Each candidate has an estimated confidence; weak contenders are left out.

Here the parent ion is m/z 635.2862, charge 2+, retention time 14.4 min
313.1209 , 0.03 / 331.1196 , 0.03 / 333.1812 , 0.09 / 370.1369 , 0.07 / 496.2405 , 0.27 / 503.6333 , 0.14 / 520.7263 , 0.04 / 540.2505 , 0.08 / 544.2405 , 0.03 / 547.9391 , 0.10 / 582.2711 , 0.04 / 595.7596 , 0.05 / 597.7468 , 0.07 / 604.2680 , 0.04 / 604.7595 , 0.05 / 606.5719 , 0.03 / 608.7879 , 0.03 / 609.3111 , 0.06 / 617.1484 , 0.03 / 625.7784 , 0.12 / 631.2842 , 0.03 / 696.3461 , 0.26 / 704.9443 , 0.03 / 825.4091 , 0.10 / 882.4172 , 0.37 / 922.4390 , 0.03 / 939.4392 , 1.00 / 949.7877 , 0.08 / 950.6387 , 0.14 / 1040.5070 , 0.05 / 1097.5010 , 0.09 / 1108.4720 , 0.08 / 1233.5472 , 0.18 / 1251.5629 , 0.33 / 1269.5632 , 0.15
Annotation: {"331.12": "b_4", "333.18": "y_3", "370.14": "b_5-H2O", "496.24": "y_4", "540.25": "y_11-H2O++", "696.35": "y_6", "825.41": "y_7", "882.42": "y_8", "939.44": "y_9", "1040.51": "y_10", "1097.50": "y_11", "1269.56": "precursor"}
ID: GDGTGGESIYGEK, 99%
Modifications: none
Elemental formula: C52H80N14O23
Calculated mass: 1268.5521 Da
Explained intensity: 59%
Backbone bonds with an ion: 8 of 12
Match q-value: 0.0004
Measured neutral mass: 1268.558 Da
Stretches of unproven order: G1-D2, S8-I9, G11-K13

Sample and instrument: The sample is from Pythium sp. PV So7. Sample conditions: strain: Pi-S; material: cell-free culture filtrate; medium: Sabouraud dextrose broth; time: 7 days; treatment: 37 °C (body temperature). The protease here was trypsin. MS/MS acquired on Bruker Daltonics micrOTOF series.